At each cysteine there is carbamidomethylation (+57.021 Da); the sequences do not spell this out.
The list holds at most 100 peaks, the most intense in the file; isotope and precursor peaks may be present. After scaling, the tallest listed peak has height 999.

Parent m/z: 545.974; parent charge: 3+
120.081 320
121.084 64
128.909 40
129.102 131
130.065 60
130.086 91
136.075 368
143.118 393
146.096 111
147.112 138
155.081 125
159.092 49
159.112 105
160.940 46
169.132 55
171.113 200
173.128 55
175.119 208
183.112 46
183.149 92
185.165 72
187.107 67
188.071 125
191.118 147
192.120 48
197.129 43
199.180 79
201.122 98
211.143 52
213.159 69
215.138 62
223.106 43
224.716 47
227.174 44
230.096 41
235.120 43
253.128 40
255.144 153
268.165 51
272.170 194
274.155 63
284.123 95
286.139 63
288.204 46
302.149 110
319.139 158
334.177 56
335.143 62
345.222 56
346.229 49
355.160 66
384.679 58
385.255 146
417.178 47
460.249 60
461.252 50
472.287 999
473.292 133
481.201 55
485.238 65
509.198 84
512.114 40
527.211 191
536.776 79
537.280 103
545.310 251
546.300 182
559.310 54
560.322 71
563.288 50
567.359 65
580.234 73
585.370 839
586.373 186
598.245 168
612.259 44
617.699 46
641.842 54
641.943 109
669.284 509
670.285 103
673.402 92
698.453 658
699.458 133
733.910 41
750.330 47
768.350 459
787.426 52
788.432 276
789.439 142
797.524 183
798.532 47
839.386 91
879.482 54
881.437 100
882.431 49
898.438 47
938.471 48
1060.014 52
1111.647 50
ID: AVPGEAGDAAVLLSLPR 99%
Theoretical neutral mass: 1634.8992 Da | Intensity explained: 51% | From protein: Regulator of microtubule dynamics protein 3 (RMDN3, A0A8C0Z794) | Protein positions: 68-84 | Protein's organism: Canis lupus | Neutral mass: 1634.900 Da | Order not shown by the fragments: A1-V2, G4-A6, G7-A9
Matched peaks: 175.119 is y1, 272.170 is y2, 385.255 is y3, 472.287 is y4, 585.370 is y5, 698.453 is y6, 797.524 is y7, 1111.647 is y11, 171.113 is b2, 268.165 is b3, 768.350 is b9, 839.386 is b10, 255.144 is y2-NH3, 567.359 is y5-H2O, 143.118 is a2, 155.081 is int(PG), 169.132 is int(VP-CO), 173.128 is int(LS-CO), 183.112 is int(LS-H2O), 183.149 is int(LP-CO), 185.165 is int(VL-CO), 197.129 is int(VP), 199.180 is int(LL-CO), 201.122 is int(LS), 211.143 is int(LP), 213.159 is int(VL), 227.174 is int(LL), 284.123 is int(PGE), 355.160 is int(PGEA), 527.211 is int(PGEAGD), 473.292 is y4 M+1, 586.373 is y5 M+1, 699.458 is y6 M+1, 798.532 is y7 M+1

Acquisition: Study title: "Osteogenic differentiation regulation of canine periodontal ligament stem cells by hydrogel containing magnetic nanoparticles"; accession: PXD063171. The material is from Canis lupus lupus. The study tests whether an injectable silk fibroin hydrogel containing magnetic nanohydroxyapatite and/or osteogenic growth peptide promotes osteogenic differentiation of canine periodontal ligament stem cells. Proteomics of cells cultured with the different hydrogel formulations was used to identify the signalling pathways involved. Digestion protease: trypsin. The mass spectrometer was Q Exactive.